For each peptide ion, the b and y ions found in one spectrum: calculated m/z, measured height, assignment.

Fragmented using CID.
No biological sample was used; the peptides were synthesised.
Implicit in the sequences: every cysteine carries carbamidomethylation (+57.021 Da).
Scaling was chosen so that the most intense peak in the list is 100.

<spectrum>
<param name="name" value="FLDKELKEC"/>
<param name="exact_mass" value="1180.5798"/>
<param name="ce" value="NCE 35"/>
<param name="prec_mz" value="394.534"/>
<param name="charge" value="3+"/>
<mz>179.048 261.160 275.139 308.091 317.166 339.660 373.708 376.187 403.707 436.186 437.755 461.221 502.277 517.763 549.270 633.324 678.313</mz>
<intensity>7 26 1 3 13 1 2 12 6 9 2 100 9 48 6 4 2</intensity>
<assignment>"y1" "b2" "y4^2+" "y2" "b5^2+" "y5^2+" "b6^2+" "b3" "y6^2+" "y3" "b7^2+" "y7^2+" "b8^2+" "y8^2+" "y4" "b5" "y5"</assignment>
</spectrum>

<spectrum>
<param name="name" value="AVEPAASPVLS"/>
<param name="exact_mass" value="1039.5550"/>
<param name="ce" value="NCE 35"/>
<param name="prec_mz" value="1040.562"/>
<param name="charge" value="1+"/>
<mz>397.208 415.255 468.245 502.287 539.282 573.324 626.314 723.367 741.414 822.436 870.457 935.520</mz>
<intensity>2 9 3 8 5 2 29 6 49 20 12 100</intensity>
<assignment>"b4" "y4" "b5" "y5" "b6" "y6" "b7" "b8" "y8" "b9" "y9" "b10"</assignment>
</spectrum>

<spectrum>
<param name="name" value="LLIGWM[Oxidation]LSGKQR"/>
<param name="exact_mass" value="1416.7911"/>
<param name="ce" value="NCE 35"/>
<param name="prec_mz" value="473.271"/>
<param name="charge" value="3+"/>
<mz>227.175 340.259 397.281 511.266 539.777 596.319 652.861</mz>
<intensity>19 3 1 7 39 100 9</intensity>
<assignment>"b2" "b3" "b4" "y8^2+" "y9^2+" "y10^2+" "y11^2+"</assignment>
</spectrum>

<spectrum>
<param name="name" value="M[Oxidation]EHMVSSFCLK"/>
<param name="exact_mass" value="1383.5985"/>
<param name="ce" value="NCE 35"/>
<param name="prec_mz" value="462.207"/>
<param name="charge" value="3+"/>
<mz>147.113 207.576 273.096 284.152 322.630 327.668 366.146 371.184 409.662 414.144 420.228 545.185 563.212 567.296 619.754 644.253 654.328 731.285 741.360 840.428</mz>
<intensity>3 2 5 14 37 17 61 8 7 2 15 8 24 32 5 15 100 7 49 2</intensity>
<assignment>"y1" "b3^2+" "b4^2+" "y4^2+" "b5^2+" "y5^2+" "b6^2+" "y6^2+" "b7^2+" "b3" "y3" "b4" "b9^2+" "y4" "b10^2+" "b5" "y5" "b6" "y6" "y7"</assignment>
</spectrum>

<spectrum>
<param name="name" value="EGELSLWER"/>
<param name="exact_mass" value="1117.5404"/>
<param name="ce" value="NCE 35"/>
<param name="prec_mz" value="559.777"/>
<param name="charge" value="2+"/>
<mz>175.119 304.162 316.114 402.224 429.198 466.745 490.241 516.230 603.325 629.314 690.357 803.441 815.393 932.484 944.436</mz>
<intensity>8 36 9 4 5 1 95 4 62 5 100 22 3 2 3</intensity>
<assignment>"y1" "y2" "b3" "y6^2+" "b4" "y7^2+" "y3" "b5" "y4" "b6" "y5" "y6" "b7" "y7" "b8"</assignment>
</spectrum>

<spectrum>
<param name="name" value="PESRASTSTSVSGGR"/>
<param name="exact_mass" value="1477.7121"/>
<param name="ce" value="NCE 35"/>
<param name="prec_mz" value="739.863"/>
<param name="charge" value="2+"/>
<mz>376.194 470.236 562.294 626.816 628.305 663.342 691.337 750.374 851.422 938.454 1009.491 1103.533 1304.608</mz>
<intensity>2 2 2 100 2 2 1 2 3 5 8 3 2</intensity>
<assignment>"y4" "b4" "y6" "y13^2+" "b6" "y7" "y14^2+" "y8" "y9" "y10" "y11" "b11" "b14"</assignment>
</spectrum>

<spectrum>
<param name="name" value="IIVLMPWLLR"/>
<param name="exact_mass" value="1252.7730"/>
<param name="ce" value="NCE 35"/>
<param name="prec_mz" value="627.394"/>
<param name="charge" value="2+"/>
<mz>227.175 288.203 326.244 342.713 401.287 408.233 439.328 464.775 514.310 570.368 587.366 667.421 684.419 815.460 853.500 928.544 966.585 1027.612 1079.669</mz>
<intensity>19 3 22 1 2 2 22 2 17 58 4 2 100 50 2 34 3 58 4</intensity>
<assignment>"b2" "y2" "b3" "y5^2+" "y3" "y6^2+" "b4" "y7^2+" "y8^2+" "b5" "y4" "b6" "y5" "y6" "b7" "y7" "b8" "y8" "b9"</assignment>
</spectrum>

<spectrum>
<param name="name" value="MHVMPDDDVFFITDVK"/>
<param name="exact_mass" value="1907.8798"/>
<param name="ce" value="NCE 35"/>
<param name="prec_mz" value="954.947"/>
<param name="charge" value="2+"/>
<mz>269.107 368.175 462.256 471.178 499.216 575.340 667.781 705.843 711.295 722.408 724.323 771.363 774.847 820.897 826.322 832.360 869.477 881.894 889.427 941.349 968.545 1040.418 1083.572 1187.486 1198.599 1313.626 1334.554 1410.679 1447.638 1541.719 1548.686 1640.788 1663.713 1762.781</mz>
<intensity>6 43 5 4 21 3 2 6 3 5 1 1 1 6 6 3 6 3 16 4 4 4 6 5 7 4 4 100 7 37 1 24 6 2</intensity>
<assignment>"b2" "b3" "y4" "b8^2+" "b4" "y5" "b11^2+" "y12^2+" "b6" "y6" "b12^2+" "y13^2+" "b13^2+" "y14^2+" "b7" "b14^2+" "y7" "b15^2+" "y15^2+" "b8" "y8" "b9" "y9" "b10" "y10" "y11" "b11" "y12" "b12" "y13" "b13" "y14" "b14" "b15"</assignment>
</spectrum>

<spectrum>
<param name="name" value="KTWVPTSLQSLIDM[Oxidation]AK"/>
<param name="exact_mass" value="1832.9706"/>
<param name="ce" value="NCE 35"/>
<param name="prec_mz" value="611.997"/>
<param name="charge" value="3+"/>
<mz>218.150 230.150 353.694 357.203 365.185 397.210 416.229 457.261 461.239 480.212 515.298 517.781 521.290 561.297 564.806 593.296 621.348 660.347 677.890 706.380 709.882 713.398 735.404 793.412 800.430 802.921 808.921 844.440 853.445 913.514 921.471 1041.573 1128.605</mz>
<intensity>2 2 5 2 5 8 4 8 10 33 78 6 17 4 16 100 12 44 27 24 13 4 12 41 10 3 6 20 14 11 13 5 2</intensity>
<assignment>"y2" "b2" "y6^2+" "b6^2+" "y3" "y7^2+" "b3" "b8^2+" "y8^2+" "y4" "b4" "y9^2+" "b9^2+" "y10^2+" "b10^2+" "y5" "b11^2+" "y12^2+" "b12^2+" "y6" "y13^2+" "b6" "b13^2+" "y7" "b7" "y14^2+" "b14^2+" "b15^2+" "y15^2+" "b8" "y8" "b9" "b10"</assignment>
</spectrum>

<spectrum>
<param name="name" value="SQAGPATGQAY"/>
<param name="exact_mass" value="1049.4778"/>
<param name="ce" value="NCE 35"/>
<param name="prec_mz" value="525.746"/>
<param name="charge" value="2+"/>
<mz>182.081 216.098 253.118 287.135 344.156 381.177 438.198 441.209 512.246 539.246 610.283 613.294 670.315 707.336 764.357 798.374 835.394 869.411</mz>
<intensity>43 18 22 18 52 30 60 9 43 41 5 63 6 100 25 31 7 64</intensity>
<assignment>"y1" "b2" "y2" "b3" "b4" "y3" "y4" "b5" "b6" "y5" "y6" "b7" "b8" "y7" "y8" "b9" "y9" "b10"</assignment>
</spectrum>

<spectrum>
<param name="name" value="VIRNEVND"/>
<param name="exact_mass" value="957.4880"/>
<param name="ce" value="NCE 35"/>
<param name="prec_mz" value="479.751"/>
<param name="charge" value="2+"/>
<mz>213.160 248.088 306.677 347.156 356.211 369.261 413.233 590.242 612.346 711.415 746.343 825.458</mz>
<intensity>12 47 1 9 12 9 87 5 17 100 19 6</intensity>
<assignment>"b2" "y2" "b5^2+" "y3" "b6^2+" "b3" "b7^2+" "y5" "b5" "b6" "y6" "b7"</assignment>
</spectrum>

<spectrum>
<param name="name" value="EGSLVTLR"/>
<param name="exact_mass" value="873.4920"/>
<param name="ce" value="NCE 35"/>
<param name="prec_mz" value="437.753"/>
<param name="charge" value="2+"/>
<mz>175.119 187.071 288.203 344.721 387.187 389.251 486.256 488.319 601.403 688.435</mz>
<intensity>6 1 11 2 1 100 3 24 3 1</intensity>
<assignment>"y1" "b2" "y2" "y6^2+" "b4" "y3" "b5" "y4" "y5" "y6"</assignment>
</spectrum>

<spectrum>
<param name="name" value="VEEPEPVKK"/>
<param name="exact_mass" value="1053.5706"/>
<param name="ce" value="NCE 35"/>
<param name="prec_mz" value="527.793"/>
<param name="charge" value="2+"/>
<mz>229.118 275.208 349.216 358.161 413.737 455.214 471.329 478.258 584.256 600.372 681.309 697.424 780.377 826.467 908.472 955.509</mz>
<intensity>41 3 3 19 15 1 15 15 5 2 2 100 5 48 4 4</intensity>
<assignment>"b2" "y2" "y6^2+" "b3" "y7^2+" "b4" "y4" "y8^2+" "b5" "y5" "b6" "y6" "b7" "y7" "b8" "y8"</assignment>
</spectrum>